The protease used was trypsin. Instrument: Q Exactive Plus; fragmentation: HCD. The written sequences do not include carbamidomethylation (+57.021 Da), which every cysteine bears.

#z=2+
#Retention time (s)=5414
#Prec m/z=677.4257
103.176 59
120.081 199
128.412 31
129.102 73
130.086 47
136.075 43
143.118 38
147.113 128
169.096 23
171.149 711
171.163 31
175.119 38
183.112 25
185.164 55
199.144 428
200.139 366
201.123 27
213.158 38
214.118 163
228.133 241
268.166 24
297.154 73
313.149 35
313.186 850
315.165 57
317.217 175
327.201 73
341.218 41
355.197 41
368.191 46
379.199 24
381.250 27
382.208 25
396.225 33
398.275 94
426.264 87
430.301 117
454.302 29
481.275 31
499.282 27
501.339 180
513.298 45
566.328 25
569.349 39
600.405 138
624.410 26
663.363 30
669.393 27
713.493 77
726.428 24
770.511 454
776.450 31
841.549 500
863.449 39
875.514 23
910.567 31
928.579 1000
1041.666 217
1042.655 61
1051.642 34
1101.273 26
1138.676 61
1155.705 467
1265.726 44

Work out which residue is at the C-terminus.
Lysine, symbol K.

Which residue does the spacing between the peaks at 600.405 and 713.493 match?
The match is leucine or isoleucine (L/I): gap 113.088, residue mass 113.084.

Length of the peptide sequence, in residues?
The peptide is 14 residues long.

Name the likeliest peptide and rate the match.
VVNLSAGLVALGLK, probability 99%

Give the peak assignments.
129.102: y1-H2O; 130.086: y1-NH3; 147.113: y1; 171.149: a2; 183.112: int LS-H2O; 185.164: int LV-CO; 199.144: b2; 200.139: int NL-CO; 201.123: int LS; 213.158: int LV; 214.118: int VN; 228.133: int NL; 297.154: int NLS-H2O; 313.186: b3; 315.165: int NLS; 317.217: y3; 327.201: int VNL; 341.218: int AGLV; 430.301: y4; 501.339: y5; 513.298: b5; 566.328: b6-H2O; 569.349: y12-H2O^2; 600.405: y6; 713.493: y7; 770.511: y8; 841.549: y9; 910.567: y10-H2O; 928.579: y10; 1041.666: y11; 1138.676: y12-NH3; 1155.705: y12

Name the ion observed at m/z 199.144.
m/z 199.144: b2, the first 2 residues (VV), charge 1+.